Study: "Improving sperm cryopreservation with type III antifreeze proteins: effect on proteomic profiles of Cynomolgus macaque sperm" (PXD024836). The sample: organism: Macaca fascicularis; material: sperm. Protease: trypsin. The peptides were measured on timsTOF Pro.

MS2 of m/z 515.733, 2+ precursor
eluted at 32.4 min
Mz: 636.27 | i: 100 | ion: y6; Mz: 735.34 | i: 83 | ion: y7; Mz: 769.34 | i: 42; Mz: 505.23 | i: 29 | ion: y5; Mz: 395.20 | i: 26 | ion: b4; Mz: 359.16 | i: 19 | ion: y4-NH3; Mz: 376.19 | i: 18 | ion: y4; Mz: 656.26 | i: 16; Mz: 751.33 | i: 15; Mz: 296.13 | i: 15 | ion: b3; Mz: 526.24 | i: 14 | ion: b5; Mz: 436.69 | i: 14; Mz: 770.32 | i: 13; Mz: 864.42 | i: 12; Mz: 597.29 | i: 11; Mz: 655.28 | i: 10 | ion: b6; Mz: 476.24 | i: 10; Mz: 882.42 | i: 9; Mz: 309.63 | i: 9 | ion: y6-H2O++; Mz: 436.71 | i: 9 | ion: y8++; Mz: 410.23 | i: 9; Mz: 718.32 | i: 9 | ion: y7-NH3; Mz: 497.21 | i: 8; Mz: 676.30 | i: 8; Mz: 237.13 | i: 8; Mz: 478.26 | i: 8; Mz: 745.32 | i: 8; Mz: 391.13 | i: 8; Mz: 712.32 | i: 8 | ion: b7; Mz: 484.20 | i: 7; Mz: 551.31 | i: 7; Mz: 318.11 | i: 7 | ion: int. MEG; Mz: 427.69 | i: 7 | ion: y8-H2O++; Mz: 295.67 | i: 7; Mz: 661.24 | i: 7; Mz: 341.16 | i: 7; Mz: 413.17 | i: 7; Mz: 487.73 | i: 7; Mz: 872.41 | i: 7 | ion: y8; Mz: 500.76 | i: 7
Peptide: GTHVMEGSGR
Chance of being right: 0.99
Bonds covered: 6 of 9 | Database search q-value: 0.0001 | Residues whose order the peaks leave open: G1-T2, S8-R10